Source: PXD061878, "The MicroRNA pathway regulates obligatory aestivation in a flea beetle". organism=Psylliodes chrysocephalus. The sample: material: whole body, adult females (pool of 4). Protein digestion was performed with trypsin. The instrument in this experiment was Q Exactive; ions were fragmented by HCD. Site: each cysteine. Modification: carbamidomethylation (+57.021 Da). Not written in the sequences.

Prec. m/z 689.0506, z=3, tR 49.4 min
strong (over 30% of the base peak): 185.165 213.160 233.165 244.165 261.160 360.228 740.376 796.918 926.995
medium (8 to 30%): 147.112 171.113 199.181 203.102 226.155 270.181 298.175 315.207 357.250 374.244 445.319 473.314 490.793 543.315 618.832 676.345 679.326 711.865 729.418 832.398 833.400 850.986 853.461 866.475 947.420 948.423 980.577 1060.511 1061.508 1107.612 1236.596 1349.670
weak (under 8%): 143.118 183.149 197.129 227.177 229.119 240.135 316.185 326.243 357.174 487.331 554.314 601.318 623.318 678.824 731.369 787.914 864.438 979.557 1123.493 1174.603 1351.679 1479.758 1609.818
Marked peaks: 147.112 -> y1 | 244.165 -> y2 | 357.250 -> y3 | 601.318 -> y5 | 729.418 -> y6 | 866.475 -> y7 | 979.557 -> y8 | 1107.612 -> y10 | 554.314 -> y10²⁺ | 618.832 -> y11²⁺ | 1351.679 -> y12 | 676.345 -> y12²⁺ | 711.865 -> y13²⁺ | 1479.758 -> y14 | 740.376 -> y14²⁺ | 796.918 -> y15²⁺ | 853.461 -> y16²⁺ | 926.995 -> y17²⁺ | 213.160 -> b2 | 360.228 -> b3 | 473.314 -> b4 | 226.155 -> y2-H2O | 731.369 -> y14-H2O²⁺ | 787.914 -> y15-H2O²⁺ | 185.165 -> a2 | 445.319 -> a4 | 143.118 -> internal-LG-CO | 171.113 -> internal-LG | 199.181 -> internal-LL-CO | 227.177 -> internal-LL | 229.119 -> internal-DL | 233.165 -> internal-LF-CO | 261.160 -> internal-LF | 357.174 -> internal-LGAD | 374.244 -> internal-LFL | 487.331 -> internal-LFLL
Candidates, best first:
1) VLFLLGADEGAIHKEDLPK (confident, 99%)
PTMs: none
Formula: C95H153N23O28
Calculated monoisotopic mass: 2064.1255 Da
Precursor mass error: +2.1 ppm
Matched intensity: 74%
Backbone bonds with an ion: 15 of 18
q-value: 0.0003
From protein: NADH-ubiquinone oxidoreductase 75 kDa subunit, mitochondrial (PSYICH_LOCUS8781, A0A9P0D0V9)
Position in protein: 549-567
Taxon: Psylliodes chrysocephalus
Observed mass: 2064.130 Da
Residues whose order the peaks leave open: V1-L2, G10-A11, E15-D16
Probably co-isolated: TTIIDGDVEAWR (2+), giving 203.102 -> b2 | 316.185 -> b3 | 832.398 -> y7 | 947.420 -> y8 | 1060.511 -> y9